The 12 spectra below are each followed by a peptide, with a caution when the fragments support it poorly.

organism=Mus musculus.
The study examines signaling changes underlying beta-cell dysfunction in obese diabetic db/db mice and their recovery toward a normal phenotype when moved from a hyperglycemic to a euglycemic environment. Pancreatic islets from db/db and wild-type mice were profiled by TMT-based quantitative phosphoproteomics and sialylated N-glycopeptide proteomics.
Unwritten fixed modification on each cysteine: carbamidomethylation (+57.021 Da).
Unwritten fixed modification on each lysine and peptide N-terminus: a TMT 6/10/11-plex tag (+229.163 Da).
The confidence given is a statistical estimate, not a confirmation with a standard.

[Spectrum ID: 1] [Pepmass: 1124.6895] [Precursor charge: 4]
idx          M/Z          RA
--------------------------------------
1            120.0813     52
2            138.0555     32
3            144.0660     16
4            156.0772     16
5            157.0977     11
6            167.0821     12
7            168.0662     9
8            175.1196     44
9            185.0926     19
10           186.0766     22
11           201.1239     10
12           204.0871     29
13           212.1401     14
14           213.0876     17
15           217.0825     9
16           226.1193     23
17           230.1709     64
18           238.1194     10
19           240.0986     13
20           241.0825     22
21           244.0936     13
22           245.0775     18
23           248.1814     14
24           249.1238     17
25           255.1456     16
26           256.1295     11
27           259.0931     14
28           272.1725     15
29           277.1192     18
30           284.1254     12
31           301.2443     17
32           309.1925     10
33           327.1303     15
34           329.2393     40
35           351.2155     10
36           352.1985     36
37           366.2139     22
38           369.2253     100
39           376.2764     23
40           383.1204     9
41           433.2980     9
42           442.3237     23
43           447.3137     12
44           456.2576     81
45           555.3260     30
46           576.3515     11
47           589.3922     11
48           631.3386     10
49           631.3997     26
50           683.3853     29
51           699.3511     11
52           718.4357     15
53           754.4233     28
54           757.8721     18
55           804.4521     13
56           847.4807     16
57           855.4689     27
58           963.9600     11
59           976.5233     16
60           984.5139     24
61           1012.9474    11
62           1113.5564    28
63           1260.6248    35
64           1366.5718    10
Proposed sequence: VLFEEEERSS[Phospho]DS[Phospho]S[Phospho]QQCS[Phospho]SEDEDIFEETAQVSPPR, very weak; else VLFEEEERSS[Phospho]DS[Phospho]S[Phospho]QQCSS[Phospho]EDEDIFEETAQVSPPR, very weak; else VLFEEEERS[Phospho]S[Phospho]DS[Phospho]S[Phospho]QQCSSEDEDIFEETAQVSPPR, very weak; else VLFEEEERS[Phospho]S[Phospho]DS[Phospho]SQQCS[Phospho]SEDEDIFEETAQVSPPR, very weak
The site of the modification is ambiguous.
Labelled peaks (best match): immonium F (120.0813); internal SP-CO (157.0977); internal SP-H2O (167.0821); y1 (175.1196); internal SP (185.0926); internal SE (217.0825); cleaved tag (230.1709); internal EE-H2O (241.0825); internal ED (245.0775); internal FE-CO (249.1238); y2-NH3 (255.1456); internal EE (259.0931); y2 (272.1725); internal FE (277.1192); a1 (301.2443); b1 (329.2393); y3-H2O (351.2155); y3-NH3 (352.1985); y3 (369.2253); b2 (442.3237); y4 (456.2576); y5 (555.3260); b3 (589.3922); b8(2+) (631.3386); y6 (683.3853); b4 (718.4357); y7 (754.4233); b5 (847.4807); y8 (855.4689); b6 (976.5233); y9 (984.5139); y10 (1113.5564); y11 (1260.6248)

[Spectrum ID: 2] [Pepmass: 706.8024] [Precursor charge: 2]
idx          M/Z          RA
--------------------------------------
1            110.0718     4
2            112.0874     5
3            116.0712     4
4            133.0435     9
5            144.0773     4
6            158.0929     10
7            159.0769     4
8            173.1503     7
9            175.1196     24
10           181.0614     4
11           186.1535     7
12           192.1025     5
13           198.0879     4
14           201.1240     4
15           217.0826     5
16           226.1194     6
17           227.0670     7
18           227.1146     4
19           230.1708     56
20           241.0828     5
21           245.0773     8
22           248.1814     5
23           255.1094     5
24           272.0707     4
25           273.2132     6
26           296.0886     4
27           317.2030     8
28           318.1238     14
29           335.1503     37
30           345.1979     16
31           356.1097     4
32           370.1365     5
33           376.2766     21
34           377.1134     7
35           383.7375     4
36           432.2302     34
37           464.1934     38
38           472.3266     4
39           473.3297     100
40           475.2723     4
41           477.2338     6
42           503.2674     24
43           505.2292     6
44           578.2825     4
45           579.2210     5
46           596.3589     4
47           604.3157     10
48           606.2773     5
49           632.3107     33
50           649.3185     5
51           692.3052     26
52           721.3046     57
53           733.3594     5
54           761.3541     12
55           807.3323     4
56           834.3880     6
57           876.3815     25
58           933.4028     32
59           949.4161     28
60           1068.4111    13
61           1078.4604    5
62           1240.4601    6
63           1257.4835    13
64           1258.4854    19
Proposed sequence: N[Deamidated]CTDIDECR, very strong
Labelled peaks: immonium R-NH3 (112.0874); immonium C(cam) (133.0435); y1-NH3 (158.0929); y1 (175.1196); cleaved tag (230.1708); a1 (317.2030); y2-NH3 (318.1238); y2 (335.1503); b1 (345.1979); internal CTD (377.1134); y3 (464.1934); a2 (477.2338); b2 (505.2292); a3 (578.2825); y4 (579.2210); b3 (606.2773); y5 (692.3052); b4 (721.3046); y6 (807.3323); b5 (834.3880); b6 (949.4161); y8 (1068.4111); b7 (1078.4604)

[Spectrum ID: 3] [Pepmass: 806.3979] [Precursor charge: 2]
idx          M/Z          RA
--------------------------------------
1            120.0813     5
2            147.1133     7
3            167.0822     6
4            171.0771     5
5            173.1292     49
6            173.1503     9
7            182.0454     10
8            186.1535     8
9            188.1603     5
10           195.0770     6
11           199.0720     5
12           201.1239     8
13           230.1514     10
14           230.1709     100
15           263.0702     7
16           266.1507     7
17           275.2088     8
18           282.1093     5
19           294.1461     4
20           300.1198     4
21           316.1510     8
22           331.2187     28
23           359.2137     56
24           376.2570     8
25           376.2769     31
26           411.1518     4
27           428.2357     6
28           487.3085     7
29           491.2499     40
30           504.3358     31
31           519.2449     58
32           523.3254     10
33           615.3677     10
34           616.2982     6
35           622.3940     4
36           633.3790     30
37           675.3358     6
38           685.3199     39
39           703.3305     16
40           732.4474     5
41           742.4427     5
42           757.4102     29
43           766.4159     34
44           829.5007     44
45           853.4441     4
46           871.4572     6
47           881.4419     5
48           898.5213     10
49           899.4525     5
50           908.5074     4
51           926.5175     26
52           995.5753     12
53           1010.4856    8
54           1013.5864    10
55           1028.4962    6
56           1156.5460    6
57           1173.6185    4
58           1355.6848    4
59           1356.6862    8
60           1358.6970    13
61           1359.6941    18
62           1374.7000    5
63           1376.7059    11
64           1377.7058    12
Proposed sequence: ECPS[Phospho]PVEQK, very strong
Labelled peaks: cleaved tag (230.1709); a1 (331.2187); b1 (359.2137); y1 (376.2769); y2-NH3 (487.3085); a2 (491.2499); y2 (504.3358); b2 (519.2449); y3-H2O (615.3677); b3 (616.2982); y3 (633.3790); b4-H3PO4 (685.3199); y4 (732.4474); precursor-H3PO4(2+) (757.4102); y5 (829.5007); b6-H3PO4 (881.4419); y6-H3PO4 (898.5213); y7-H3PO4 (995.5753); b7-H3PO4 (1010.4856)

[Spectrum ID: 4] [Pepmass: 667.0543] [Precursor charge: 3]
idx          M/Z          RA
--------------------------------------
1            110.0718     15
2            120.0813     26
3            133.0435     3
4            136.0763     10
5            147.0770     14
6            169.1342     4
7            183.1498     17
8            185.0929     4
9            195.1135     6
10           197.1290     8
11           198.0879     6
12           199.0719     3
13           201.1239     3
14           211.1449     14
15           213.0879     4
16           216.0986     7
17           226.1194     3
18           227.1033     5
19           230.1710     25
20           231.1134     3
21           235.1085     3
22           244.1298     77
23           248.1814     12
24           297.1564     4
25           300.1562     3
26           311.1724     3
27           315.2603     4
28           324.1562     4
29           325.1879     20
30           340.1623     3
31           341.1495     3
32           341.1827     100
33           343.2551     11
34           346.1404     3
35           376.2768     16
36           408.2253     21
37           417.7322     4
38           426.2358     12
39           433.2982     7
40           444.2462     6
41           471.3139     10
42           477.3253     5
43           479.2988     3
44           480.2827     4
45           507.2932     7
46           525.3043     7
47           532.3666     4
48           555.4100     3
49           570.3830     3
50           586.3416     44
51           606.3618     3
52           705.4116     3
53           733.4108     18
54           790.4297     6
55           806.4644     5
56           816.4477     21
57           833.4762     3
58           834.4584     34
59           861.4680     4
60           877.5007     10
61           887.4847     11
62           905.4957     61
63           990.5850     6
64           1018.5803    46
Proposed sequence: no reliable match

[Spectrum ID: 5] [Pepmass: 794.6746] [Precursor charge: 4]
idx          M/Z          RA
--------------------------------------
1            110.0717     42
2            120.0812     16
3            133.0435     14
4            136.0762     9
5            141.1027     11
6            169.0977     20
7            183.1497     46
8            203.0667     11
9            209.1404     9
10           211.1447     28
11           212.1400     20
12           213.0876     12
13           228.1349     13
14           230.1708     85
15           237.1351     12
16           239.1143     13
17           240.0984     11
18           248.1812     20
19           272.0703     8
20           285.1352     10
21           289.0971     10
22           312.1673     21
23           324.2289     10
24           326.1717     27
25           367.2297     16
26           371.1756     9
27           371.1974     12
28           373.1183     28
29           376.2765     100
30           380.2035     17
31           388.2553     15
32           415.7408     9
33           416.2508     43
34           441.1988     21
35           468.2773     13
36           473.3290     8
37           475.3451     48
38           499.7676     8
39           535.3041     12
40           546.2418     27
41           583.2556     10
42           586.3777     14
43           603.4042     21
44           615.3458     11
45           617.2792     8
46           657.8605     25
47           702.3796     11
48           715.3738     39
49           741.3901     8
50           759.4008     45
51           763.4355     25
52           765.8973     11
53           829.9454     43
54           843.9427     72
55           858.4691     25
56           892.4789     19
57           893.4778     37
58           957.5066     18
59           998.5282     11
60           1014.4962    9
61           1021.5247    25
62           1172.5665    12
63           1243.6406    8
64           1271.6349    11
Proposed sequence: not identified

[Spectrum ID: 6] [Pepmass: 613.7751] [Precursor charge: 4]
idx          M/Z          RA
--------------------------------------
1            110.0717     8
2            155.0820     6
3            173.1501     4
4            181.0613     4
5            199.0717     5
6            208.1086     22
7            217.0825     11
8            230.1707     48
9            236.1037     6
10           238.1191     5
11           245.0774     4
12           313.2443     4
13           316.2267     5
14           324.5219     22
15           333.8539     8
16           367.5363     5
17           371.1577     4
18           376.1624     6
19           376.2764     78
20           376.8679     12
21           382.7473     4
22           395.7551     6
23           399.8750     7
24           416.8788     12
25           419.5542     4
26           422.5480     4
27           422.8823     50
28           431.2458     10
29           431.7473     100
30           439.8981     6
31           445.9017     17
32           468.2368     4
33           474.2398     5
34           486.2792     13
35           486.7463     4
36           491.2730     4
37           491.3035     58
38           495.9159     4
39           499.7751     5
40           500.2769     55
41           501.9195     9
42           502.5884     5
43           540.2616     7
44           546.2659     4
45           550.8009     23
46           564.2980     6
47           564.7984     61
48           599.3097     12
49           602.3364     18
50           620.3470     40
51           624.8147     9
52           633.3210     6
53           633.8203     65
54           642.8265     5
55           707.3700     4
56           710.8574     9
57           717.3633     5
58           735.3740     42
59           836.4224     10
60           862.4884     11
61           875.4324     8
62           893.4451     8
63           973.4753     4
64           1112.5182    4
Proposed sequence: KCDHES[Phospho]S[Phospho]PGTDEDK, strong
Labelled peaks: immonium H (110.0717); internal PG (155.0820); internal TD-H2O (199.0717); internal TD (217.0825); cleaved tag (230.1707); internal DE (245.0774); b4(3+) (333.8539); internal PGTD (371.1577); y1 (376.2764); b5(3+) (376.8679); b3(2+) (431.7473); y7-H2O(2+) (486.7463); b4-H2O(2+) (491.2730); y2 (491.3035); b4(2+) (500.2769); b5(2+) (564.7984); b6-H3PO4(2+) (599.3097); y3-H2O (602.3364); y3 (620.3470); y4-H2O (717.3633); y4 (735.3740); y5 (836.4224); b3 (862.4884); y6-H2O (875.4324); y6 (893.4451); y7-NH3 (973.4753)

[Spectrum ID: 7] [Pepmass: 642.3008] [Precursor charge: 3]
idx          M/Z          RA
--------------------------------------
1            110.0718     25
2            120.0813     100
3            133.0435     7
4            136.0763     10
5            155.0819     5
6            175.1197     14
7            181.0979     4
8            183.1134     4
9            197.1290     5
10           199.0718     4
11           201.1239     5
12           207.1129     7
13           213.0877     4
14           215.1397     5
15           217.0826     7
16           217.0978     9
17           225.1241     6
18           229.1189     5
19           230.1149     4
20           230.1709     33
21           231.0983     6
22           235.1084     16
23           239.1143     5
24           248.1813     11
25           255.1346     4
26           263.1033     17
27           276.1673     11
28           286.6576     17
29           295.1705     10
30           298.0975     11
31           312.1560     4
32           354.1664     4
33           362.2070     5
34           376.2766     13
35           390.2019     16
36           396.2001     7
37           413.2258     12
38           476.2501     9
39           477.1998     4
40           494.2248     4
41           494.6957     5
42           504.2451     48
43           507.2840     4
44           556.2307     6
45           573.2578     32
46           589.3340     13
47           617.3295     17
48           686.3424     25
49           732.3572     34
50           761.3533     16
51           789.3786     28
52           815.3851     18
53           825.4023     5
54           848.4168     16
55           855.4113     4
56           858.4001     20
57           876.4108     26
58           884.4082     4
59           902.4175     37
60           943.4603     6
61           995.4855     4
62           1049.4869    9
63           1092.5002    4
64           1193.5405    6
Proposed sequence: CNIN[Deamidated]GSFSEICHTR, very strong
Labelled peaks: immonium H (110.0718); immonium F (120.0813); immonium C(cam) (133.0435); y1 (175.1197); internal SE-H2O (199.0718); internal IN[Deamidated]-CO (201.1239); internal SF-CO (207.1129); internal SE (217.0826); internal SF-H2O (217.0978); internal IN[Deamidated] (229.1189); cleaved tag (230.1709); internal SF (235.1084); internal HT (239.1143); y2 (276.1673); internal CH (298.0975); a1 (362.2070); b1 (390.2019); y3-NH3 (396.2001); y3 (413.2258); a2 (476.2501); b2 (504.2451); y4-NH3 (556.2307); y4 (573.2578); a3 (589.3340); b3 (617.3295); y5 (686.3424); b4 (732.3572); b5 (789.3786); y6 (815.3851); a6 (848.4168); b6-H2O (858.4001); b6 (876.4108); y7-H2O (884.4082); y7 (902.4175); y8 (1049.4869); b8-H2O (1092.5002); y10 (1193.5405)

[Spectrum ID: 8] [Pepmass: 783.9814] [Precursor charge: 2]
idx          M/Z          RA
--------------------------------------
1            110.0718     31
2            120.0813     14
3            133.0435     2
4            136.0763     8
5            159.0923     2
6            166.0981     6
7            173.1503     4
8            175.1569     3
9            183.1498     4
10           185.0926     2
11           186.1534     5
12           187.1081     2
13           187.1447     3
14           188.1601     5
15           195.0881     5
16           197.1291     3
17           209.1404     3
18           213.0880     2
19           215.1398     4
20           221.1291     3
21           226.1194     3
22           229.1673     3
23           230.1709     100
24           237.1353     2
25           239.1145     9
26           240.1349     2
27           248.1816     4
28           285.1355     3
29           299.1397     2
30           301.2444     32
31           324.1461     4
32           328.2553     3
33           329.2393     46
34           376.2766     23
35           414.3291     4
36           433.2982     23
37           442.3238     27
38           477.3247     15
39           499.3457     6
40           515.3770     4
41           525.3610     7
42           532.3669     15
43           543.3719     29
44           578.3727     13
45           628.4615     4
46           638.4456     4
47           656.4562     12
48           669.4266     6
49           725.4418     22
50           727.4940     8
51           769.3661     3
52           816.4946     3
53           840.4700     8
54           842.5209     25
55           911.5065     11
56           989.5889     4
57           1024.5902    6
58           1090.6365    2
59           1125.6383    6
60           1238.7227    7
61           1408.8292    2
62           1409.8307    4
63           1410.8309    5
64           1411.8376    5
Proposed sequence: VLTLAN[Deamidated]FTTK, very strong
Labelled peaks: immonium F (120.0813); internal LT-CO (187.1447); internal LT-H2O (197.1291); internal LT (215.1398); cleaved tag (230.1709); a1 (301.2444); b1 (329.2393); y1 (376.2766); a2 (414.3291); b2 (442.3238); y2 (477.3247); a3 (515.3770); b3-H2O (525.3610); b3 (543.3719); y3 (578.3727); a4 (628.4615); b4-H2O (638.4456); b4 (656.4562); y4 (725.4418); b5 (727.4940); y5 (840.4700); b6 (842.5209); y6 (911.5065); b7 (989.5889); y7 (1024.5902); b8 (1090.6365); y8 (1125.6383); y9 (1238.7227)

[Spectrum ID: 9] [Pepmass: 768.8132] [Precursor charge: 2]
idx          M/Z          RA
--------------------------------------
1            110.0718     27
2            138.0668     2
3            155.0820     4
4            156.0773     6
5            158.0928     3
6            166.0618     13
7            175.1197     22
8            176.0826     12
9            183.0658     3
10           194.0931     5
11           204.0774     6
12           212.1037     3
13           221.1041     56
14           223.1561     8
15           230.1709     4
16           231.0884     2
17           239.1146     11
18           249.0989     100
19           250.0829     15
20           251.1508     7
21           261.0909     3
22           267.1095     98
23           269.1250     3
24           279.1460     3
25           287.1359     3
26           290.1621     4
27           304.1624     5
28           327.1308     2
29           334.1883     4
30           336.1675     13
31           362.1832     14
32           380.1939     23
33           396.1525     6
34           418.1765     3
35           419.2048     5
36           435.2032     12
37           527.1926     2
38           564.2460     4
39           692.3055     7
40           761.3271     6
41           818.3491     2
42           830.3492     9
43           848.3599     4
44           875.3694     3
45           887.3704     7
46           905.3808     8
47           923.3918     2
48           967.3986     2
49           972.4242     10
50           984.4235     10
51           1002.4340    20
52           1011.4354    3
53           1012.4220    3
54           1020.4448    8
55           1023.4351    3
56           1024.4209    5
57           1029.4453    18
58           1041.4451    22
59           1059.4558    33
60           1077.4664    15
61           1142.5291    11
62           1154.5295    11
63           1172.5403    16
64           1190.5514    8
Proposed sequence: unassigned

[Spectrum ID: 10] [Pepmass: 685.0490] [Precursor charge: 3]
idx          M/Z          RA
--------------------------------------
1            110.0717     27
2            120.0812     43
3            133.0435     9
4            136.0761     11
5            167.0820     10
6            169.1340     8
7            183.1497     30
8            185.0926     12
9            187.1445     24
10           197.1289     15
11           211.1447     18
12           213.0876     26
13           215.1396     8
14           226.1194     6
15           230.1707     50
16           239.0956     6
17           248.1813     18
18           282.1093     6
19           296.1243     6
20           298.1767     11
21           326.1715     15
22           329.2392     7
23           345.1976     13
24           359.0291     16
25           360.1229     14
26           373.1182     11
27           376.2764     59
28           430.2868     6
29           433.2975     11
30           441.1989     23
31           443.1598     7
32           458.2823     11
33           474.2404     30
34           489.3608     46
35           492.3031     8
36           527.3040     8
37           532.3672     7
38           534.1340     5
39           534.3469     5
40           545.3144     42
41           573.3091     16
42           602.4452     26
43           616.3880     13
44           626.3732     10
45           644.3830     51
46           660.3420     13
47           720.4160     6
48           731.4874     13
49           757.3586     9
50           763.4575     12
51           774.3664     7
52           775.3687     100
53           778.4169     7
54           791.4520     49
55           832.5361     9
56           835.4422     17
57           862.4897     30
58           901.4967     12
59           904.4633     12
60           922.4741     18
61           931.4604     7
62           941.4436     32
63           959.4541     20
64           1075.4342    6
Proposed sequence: DLSVFAPN[Deamidated]M[Oxidation]TEIIK, very strong
Labelled peaks: immonium F (120.0812); cleaved tag (230.1707); b1 (345.1976); internal PN[Deamidated]M[Oxidation] (360.1229); y1 (376.2764); a2 (430.2868); b2 (458.2823); y2 (489.3608); b3-H2O (527.3040); b3 (545.3144); y3 (602.4452); a4 (616.3880); b4-H2O (626.3732); b4 (644.3830); y4 (731.4874); a5 (763.4575); b5 (791.4520); y5 (832.5361); b6 (862.4897)

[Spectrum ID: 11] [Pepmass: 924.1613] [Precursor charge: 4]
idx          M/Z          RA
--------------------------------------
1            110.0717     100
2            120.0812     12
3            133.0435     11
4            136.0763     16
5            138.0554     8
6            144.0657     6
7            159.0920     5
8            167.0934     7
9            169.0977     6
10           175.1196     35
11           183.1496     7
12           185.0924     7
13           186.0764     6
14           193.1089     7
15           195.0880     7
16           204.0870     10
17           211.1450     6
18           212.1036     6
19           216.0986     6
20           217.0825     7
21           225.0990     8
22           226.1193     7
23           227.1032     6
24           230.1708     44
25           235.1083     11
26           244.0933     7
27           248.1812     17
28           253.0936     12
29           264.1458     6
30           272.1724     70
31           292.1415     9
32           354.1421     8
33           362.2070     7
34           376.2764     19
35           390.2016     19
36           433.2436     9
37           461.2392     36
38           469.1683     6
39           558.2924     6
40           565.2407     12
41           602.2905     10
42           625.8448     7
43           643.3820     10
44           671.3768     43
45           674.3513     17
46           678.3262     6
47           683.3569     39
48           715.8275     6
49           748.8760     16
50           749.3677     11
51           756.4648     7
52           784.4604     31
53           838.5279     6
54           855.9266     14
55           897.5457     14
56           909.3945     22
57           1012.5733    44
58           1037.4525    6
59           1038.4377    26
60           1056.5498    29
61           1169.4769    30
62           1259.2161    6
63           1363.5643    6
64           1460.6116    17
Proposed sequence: CAPLLLDHTDMVN[Deamidated]CTSSSPGHMECAITCQ[Deamidated]R picked at isotope +1, strong
Labelled peaks: immonium H (110.0717); immonium C(cam) (133.0435); internal GH-CO (167.0934); internal AP (169.0977); y1 (175.1196); internal PL-CO (183.1496); internal SP (185.0924); internal GH (195.0880); internal PL (211.1450); internal TD (217.0825); internal DH-CO (225.0990); cleaved tag (230.1708); internal DH (253.0936); internal PGH (292.1415); internal DHT (354.1421); a1 (362.2070); b1 (390.2016); a2 (433.2436); b2 (461.2392); internal DHTD (469.1683); b3 (558.2924); y4 (565.2407); b9(2+) (625.8448); a4 (643.3820); b4 (671.3768); b10-H2O(2+) (674.3513); y5 (678.3262); b10(2+) (683.3569); b11(2+) (748.8760); y6 (749.3677); a5 (756.4648); b5 (784.4604); b13(2+) (855.9266); b6 (897.5457); y7 (909.3945); b7 (1012.5733); y8 (1038.4377); y9 (1169.4769); y11 (1363.5643); y12 (1460.6116)

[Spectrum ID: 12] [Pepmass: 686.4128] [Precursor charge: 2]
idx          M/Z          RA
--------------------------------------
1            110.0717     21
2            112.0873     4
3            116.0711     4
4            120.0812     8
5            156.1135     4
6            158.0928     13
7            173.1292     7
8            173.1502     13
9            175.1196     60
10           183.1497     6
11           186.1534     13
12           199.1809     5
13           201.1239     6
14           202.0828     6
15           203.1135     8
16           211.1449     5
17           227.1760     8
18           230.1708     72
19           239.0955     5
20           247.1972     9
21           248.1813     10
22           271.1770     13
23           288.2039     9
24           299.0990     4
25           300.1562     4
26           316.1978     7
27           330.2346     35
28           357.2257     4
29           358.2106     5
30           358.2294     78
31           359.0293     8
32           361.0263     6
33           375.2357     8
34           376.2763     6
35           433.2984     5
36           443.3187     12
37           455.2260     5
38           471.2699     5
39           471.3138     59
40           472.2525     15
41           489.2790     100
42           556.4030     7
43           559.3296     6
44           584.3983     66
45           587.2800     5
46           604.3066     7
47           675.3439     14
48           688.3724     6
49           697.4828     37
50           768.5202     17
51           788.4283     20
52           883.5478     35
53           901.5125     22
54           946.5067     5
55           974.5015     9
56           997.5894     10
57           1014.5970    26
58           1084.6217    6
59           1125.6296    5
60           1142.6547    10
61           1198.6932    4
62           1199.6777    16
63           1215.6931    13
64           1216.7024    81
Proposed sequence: QLLLAN[Deamidated]NSLR, very strong
Labelled peaks: immonium R-NH3 (112.0873); y1-NH3 (158.0928); internal SL-CO (173.1292); y1 (175.1196); internal LL-CO (199.1809); internal SL (201.1239); internal NS (202.0828); internal LL (227.1760); cleaved tag (230.1708); y2-NH3 (271.1770); y2 (288.2039); internal LAN[Deamidated] (300.1562); a1 (330.2346); y3-H2O (357.2257); y3-NH3 (358.2106); b1 (358.2294); y3 (375.2357); a2 (443.3187); y4-H2O (471.2699); b2 (471.3138); y4-NH3 (472.2525); y4 (489.2790); a3 (556.4030); b3 (584.3983); y5-NH3 (587.2800); y5 (604.3066); y6 (675.3439); b4 (697.4828); b5 (768.5202); y7 (788.4283); b6 (883.5478); y8 (901.5125); b7 (997.5894); y9 (1014.5970); b8 (1084.6217)